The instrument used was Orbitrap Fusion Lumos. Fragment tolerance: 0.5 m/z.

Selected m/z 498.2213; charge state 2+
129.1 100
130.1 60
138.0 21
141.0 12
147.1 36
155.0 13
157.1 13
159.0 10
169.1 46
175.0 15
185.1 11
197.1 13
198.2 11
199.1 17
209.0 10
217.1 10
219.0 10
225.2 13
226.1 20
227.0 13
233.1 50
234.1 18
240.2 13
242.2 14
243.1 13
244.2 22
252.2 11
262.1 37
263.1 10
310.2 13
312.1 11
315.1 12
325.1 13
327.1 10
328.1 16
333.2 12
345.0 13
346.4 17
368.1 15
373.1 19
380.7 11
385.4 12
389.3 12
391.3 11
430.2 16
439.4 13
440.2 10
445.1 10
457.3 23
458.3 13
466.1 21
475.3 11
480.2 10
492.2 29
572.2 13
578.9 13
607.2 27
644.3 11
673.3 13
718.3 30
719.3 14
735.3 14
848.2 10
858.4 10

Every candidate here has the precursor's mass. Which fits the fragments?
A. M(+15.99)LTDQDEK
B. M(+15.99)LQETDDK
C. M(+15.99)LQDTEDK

M(+15.99)LQDTEDK, listed as C.

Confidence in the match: very strong
Matched peaks: 129.1 is y1-H2O; 147.1 is y1; 233.1 is a2; 262.1 is y2; 373.1 is y3-H2O; 391.3 is y3; 492.2 is y4; 607.2 is y5; 718.3 is y6-NH3; 719.3 is y6-NH3 M+1; 735.3 is y6